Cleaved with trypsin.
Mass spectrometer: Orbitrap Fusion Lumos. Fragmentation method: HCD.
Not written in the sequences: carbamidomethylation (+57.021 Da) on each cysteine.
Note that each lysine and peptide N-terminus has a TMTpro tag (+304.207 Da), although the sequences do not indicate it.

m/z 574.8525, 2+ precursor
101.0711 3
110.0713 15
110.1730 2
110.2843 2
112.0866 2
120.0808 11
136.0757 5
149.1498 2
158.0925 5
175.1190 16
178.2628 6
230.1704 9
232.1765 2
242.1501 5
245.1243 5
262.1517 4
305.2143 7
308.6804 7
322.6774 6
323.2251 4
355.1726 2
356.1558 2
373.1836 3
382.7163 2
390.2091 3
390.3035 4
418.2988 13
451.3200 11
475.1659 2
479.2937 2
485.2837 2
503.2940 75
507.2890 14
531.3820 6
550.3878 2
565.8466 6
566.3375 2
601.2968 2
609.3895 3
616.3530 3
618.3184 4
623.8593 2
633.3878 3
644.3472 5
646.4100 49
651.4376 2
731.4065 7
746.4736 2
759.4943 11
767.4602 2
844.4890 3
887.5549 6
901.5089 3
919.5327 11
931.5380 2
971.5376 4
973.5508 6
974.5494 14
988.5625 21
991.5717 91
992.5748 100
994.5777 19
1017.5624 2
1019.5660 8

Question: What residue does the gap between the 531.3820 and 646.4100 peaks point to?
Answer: The residue mass of aspartate (D) is 115.0269, which matches the gap of 115.0280.

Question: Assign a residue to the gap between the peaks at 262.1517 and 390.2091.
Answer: The observed gap, 128.0574, agrees with the residue mass of glutamine (Q), 128.0586.

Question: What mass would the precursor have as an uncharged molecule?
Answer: 1147.690 Da, from (m/z − 1.00728) × 2.

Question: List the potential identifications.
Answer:
  LLDLQSR, probability 0.99

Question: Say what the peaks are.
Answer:
mz,ion
503.2940,y4
646.4100,b3
175.1190,y1
418.2988,b1
759.4943,b4
731.4065,y6
305.2143,cleaved tag
531.3820,b2
565.8466,precursor-H2O 2+
887.5549,b5
245.1243,y2-NH3
158.0925,y1-NH3
618.3184,y5
390.3035,a1
262.1517,y2
101.0711,imm Q
390.2091,y3
373.1836,y3-NH3
112.0866,imm R-NH3
601.2968,y5-NH3
485.2837,y4-H2O
566.3375,precursor-NH3 2+

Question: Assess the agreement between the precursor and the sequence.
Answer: We calculate m/z 574.8516, so the error is +1.6 ppm.

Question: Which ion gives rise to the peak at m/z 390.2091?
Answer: m/z 390.2091, ion y3, the last 3 residues (QSR), charge 1+.

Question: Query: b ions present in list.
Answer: b1, b2, b3, b4 and b5.